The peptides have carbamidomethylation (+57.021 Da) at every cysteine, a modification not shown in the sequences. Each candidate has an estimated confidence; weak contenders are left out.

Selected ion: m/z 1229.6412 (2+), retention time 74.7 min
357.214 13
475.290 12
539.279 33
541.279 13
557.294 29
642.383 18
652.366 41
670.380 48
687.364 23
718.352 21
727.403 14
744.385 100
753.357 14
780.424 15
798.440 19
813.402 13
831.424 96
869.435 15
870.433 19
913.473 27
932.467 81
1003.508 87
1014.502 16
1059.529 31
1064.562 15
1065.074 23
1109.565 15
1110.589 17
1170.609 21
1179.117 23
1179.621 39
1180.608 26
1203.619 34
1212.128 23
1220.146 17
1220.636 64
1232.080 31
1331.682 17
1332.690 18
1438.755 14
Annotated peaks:
475.290	y4
687.364	y6 +PD
744.385	y7 +G
831.424	y8 +S
932.467	y9 +T
1003.508	y10 +A
1203.619	y12 +SI
1331.682	y13 +Q
1059.529	y21++
557.294	b5
670.380	b6 +I
727.403	b7 +G
798.440	b8 +A
913.473	b9 +D
1014.502	b10 +T
357.214	y3-NH3
813.402	y8-H2O
539.279	b5-H2O
652.366	b6-H2O
780.424	b8-H2O
1109.565	b11-H2O
1110.589	b11-NH3
1438.755	b14-NH3
642.383	a6
1220.636	p-H2O++
1332.690	y13 13C
Leading candidate: LQVESIGADTIQSIATSGPDTQVK
Probability: 99%
Modified residues: none
Elemental formula: C104H176N28O40
Calculated monoisotopic mass: 2457.2599 Da
Precursor mass error: +3.2 ppm
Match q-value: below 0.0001
Neutral mass: 2457.268 Da

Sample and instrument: Sample source (organism): Adineta vaga. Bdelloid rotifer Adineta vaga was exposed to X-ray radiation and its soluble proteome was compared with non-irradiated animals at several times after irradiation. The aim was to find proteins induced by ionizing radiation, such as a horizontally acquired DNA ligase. Experimental condition: material: whole animal soluble protein extract. Proteins were digested with trypsin. Acquisition instrument: timsTOF Pro.